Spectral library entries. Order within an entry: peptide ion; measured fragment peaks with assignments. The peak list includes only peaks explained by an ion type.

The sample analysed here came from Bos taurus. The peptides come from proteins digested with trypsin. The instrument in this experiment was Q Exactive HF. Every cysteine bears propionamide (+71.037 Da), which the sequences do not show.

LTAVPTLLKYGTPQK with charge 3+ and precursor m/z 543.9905
```text
623.36	100 = y(11)^2
187.14	46 = a(2)
215.14	33 = b(2)
197.13	29 = b(2)-18
268.16	29 = b(3)-18
129.10	26 = y(1)-18
173.09	26 = int TA
1245.72	25 = y(11)
372.22	23 = y(3)
199.11	21 = int PT
821.45	20 = y(7)
171.11	19 = int AV
693.35	16 = y(6)
312.19	15 = int PTL
143.12	15 = int AV-28
1047.62	15 = y(9)
758.95	14 = y(14)^2
294.18	11 = int PTL-18
136.07	11 = imm. Y
```
Certainty: 99%

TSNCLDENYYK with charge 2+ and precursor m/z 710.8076
```text
831.35	100 = y(6)
147.11	85 = y(1)
944.44	83 = y(7)
161.09	64 = a(2)
310.18	52 = y(2)
129.10	49 = y(1)-18
189.09	48 = b(2)
244.09	42 = int EN
```
Certainty: 99%